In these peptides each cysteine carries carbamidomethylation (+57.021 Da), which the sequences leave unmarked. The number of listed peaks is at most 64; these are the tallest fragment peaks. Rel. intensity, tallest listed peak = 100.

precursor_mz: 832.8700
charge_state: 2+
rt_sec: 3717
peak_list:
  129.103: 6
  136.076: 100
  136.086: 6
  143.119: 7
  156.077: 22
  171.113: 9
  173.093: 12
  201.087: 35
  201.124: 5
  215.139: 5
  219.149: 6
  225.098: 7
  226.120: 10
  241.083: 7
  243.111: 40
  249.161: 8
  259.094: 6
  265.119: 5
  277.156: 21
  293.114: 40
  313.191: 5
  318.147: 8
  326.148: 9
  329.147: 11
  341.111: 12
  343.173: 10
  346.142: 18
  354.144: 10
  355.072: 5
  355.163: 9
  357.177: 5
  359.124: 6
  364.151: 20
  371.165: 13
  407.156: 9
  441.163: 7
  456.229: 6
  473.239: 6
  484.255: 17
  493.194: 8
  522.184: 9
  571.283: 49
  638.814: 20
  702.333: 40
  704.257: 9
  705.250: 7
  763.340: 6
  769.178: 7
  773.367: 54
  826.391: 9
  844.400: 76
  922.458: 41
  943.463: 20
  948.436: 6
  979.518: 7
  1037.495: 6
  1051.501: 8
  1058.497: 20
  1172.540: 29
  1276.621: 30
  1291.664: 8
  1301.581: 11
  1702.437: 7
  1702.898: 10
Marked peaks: 156.077 y1+ +H | 243.111 y2+ +S | 371.165 y3+ +Q | 484.255 y4+ +L | 571.283 y5+ +S | 773.367 y7+ +AM | 844.400 y8+ +A | 943.463 y9+ +V | 1058.497 y10+ +D | 1172.540 y11+ +N | 1301.581 y12+ +E | 201.087 b2+ +EA | 364.151 b3+ +Y | 493.194 b4+ +E | 225.098 y2-H2O+ | 354.144 y3-NH3+ | 826.391 y8-H2O+ | 346.142 b3-H2O+ | 704.257 b6-H2O+ | 173.093 a2+ | 143.119 internal-VA-CO | 171.113 internal-VA | 201.124 internal-SL | 265.119 internal-YE-CO | 293.114 internal-YE | 329.147 internal-NDV | 357.177 internal-DVAA | 407.156 internal-YEN | 522.184 internal-YEND | 136.076 immonium Y
Proposed peptides:
* EAYENDVAAMSLQSH (99%)
PTMs: none; Intensity explained: 65%

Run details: Biological source: Homo sapiens. The sample: material: cultured cells; fraction: HILIC fraction 10. The experiment used HCD for fragmentation.